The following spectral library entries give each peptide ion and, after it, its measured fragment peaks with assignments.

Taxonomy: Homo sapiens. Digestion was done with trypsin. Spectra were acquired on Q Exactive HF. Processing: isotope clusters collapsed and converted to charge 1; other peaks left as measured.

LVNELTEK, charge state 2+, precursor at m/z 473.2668
147.113	21	y1
173.128	10	?
175.119	52	?
181.097	13	?
185.164	100	a2
187.143	29	?
197.128	10	?
199.070	12	?
200.138	10	?
209.091	11	?
213.159	18	b2
215.138	13	?
216.097	12	?
217.740	10	?
228.134	15	?
244.092	25	?
258.143	10	y2-H2O
276.155	12	y2
303.176	26	?
312.154	9	?
357.175	18	internal-NEL
377.202	33	y3
389.212	12	?
432.218	16	?
440.211	10	?
486.227	10	?
490.285	20	y4
503.256	91	?
608.313	25	?
616.341	60	?
619.326	11	y5
713.358	11	?
716.347	14	y6-NH3
729.426	10	?
730.383	68	?
733.371	78	y6
745.371	30	?
814.410	10	?
831.430	24	?
832.435	36	y7
Match confidence: 99%